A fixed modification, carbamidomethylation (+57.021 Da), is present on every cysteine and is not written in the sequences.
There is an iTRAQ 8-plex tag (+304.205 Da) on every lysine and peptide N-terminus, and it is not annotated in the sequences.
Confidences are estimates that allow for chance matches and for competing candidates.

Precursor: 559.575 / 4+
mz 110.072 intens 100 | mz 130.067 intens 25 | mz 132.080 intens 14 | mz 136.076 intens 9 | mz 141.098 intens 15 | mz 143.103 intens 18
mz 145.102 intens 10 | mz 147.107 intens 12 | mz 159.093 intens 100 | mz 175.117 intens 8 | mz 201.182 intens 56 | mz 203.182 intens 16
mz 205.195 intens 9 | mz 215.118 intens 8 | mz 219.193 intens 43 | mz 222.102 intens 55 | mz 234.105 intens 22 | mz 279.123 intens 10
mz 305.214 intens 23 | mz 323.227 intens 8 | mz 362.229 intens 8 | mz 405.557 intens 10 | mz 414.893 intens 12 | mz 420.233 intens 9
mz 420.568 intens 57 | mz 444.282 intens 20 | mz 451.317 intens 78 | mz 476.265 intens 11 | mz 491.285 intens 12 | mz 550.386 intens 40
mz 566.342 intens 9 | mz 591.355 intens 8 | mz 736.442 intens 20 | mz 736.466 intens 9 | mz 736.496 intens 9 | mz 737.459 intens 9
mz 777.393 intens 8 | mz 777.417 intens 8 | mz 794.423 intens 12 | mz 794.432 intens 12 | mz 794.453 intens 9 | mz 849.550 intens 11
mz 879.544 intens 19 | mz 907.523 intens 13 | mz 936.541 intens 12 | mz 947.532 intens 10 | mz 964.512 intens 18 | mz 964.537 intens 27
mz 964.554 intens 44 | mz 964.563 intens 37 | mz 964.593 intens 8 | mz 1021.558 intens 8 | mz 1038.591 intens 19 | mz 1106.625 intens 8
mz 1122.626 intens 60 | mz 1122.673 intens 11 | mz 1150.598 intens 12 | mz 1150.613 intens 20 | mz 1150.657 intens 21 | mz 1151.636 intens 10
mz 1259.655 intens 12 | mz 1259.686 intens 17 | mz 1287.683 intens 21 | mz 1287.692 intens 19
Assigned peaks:
ion	m/z
y1 +K	451.317
y2 +V	550.386
y3 +W	736.466
y4 +I	849.550
b4	794.453
b5 +L	907.523
b6 +G	964.554
b7 +W	1150.613
b8 +H	1287.692
b2-NH3	591.355
b4-NH3	777.417
b6-NH3	947.532
a8	1259.686
Imm-H	110.072
Imm-W	159.093
cleaved tag	305.214
Sequence: RFEGLGWHVIWVK, probability 0.99
PTMs: only the fixed ones | Share of listed intensity explained: 37% | Bond coverage: 9 of 12 | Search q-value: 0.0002 | Stretches of unproven order: R1-G4

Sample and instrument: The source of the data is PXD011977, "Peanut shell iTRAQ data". The sample comes from Arachis hypogaea. Sample conditions: run type: fraction series; material: shell; extract: high-pH reversed-phase peptide fraction; itraq channels: mixed treatment conditions. The proteins were cleaved with trypsin. Instrument for these spectra: TripleTOF 5600.